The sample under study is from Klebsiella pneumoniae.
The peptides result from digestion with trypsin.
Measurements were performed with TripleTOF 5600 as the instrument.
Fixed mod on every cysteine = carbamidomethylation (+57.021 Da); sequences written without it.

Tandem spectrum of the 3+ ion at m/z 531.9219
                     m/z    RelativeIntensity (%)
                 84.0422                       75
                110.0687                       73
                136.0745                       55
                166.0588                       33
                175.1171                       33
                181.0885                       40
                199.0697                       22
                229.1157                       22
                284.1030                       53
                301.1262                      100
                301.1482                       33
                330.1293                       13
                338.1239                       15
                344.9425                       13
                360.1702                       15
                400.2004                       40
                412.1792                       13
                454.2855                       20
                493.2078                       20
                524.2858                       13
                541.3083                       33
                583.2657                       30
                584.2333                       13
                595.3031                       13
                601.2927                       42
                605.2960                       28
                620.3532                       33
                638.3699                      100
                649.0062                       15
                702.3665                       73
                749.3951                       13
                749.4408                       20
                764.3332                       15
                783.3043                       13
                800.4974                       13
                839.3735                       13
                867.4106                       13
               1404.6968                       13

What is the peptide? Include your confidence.
* YHVSNYQPSPM[Oxidation]VR: confident

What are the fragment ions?
301.1262 [b(2)]; 702.3665 [y(6)]; 110.0687 [imm(H)]; 136.0745 [imm(Y)]; 400.2004 [b(3)]; 175.1171 [y(1)]; 301.1482 [VSN internal]; 541.3083 [y(5)-CH4SO]; 583.2657 [b(5)-H2O]; 605.2960 [y(5)]; 764.3332 [b(6)]; 584.2333 [b(5)-NH3]

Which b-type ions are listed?
b2, b3 and b6.